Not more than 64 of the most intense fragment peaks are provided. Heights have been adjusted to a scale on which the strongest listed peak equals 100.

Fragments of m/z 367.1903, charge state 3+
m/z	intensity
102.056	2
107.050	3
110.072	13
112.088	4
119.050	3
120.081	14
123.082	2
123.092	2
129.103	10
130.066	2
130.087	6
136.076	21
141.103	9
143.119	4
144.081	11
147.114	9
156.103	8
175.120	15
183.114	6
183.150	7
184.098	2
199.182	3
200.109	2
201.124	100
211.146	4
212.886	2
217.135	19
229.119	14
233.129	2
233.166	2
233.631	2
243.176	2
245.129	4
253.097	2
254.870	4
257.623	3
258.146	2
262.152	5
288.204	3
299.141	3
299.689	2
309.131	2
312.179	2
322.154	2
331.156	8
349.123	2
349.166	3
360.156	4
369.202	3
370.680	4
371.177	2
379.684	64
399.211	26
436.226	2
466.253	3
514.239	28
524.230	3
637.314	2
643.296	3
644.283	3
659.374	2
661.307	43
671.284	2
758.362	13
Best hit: DILPFDHSR (prob. 99%)
Theoretical neutral mass: 1098.5458 Da | Precursor mass error: +3.0 ppm | Intensity explained: 72% | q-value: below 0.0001 | Species: Homo sapiens | Neutral mass: 1098.549 Da | Residues whose order the peaks leave open: D1-I2
Peak assignments: 110.072 is imm H, 112.088 is imm R-17, 120.081 is imm F, 175.120 is y1, 183.150 is internal LP-28, 200.109 is y3^2, 201.124 is a2, 211.146 is internal LP, 217.135 is internal PF-28, 229.119 is b2, 245.129 is internal PF, 257.623 is y4^2, 262.152 is y2, 322.154 is y5-18^2, 331.156 is y5^2, 360.156 is internal PFD, 370.680 is y6-18^2, 379.684 is y6^2, 399.211 is y3, 436.226 is y7^2, 514.239 is y4, 643.296 is y5-18, 644.283 is y5-17, 661.307 is y5, 758.362 is y6

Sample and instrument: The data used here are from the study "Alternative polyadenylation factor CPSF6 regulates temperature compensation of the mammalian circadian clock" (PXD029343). Species of origin: Homo sapiens. Experimental condition: strain: U-2 OS; material: cells. Peptides were produced with trypsin as the protease. Which instrument and fragmentation? Q Exactive HF and HCD.